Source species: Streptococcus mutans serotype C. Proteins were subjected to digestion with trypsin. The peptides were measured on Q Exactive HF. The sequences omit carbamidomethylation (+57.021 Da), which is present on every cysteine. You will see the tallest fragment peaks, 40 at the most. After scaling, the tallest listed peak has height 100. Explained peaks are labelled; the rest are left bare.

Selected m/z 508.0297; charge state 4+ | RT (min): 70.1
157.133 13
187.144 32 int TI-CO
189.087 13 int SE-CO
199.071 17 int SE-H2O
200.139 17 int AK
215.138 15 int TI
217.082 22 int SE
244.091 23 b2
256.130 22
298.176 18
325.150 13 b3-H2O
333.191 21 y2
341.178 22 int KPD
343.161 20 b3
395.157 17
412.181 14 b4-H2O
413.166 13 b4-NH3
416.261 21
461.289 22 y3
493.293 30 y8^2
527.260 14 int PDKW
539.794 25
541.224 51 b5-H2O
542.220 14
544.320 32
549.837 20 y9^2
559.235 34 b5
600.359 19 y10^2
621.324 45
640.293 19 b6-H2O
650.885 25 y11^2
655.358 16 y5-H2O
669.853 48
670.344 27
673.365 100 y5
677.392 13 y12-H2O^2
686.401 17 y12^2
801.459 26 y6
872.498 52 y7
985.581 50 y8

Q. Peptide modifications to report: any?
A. No, there is none to report.

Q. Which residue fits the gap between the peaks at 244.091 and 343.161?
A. The spacing of 99.070 matches valine (V), whose residue mass is 99.068.

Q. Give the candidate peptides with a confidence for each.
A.
* QDVSEVATTILAKPDKWK (confidence 99%)

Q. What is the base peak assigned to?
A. m/z 673.365 is due to y5, that is, the last 5 residues (PDKWK), charge 1+.

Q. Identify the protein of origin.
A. NAD(P)-binding domain-containing protein (SMU_796, Q8DUU7), residues 166 to 183.

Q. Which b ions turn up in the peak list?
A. b2, b3 and b5.

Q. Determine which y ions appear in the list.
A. y2, y3, y5, y6, y7, y8, y9, y10, y11 and y12.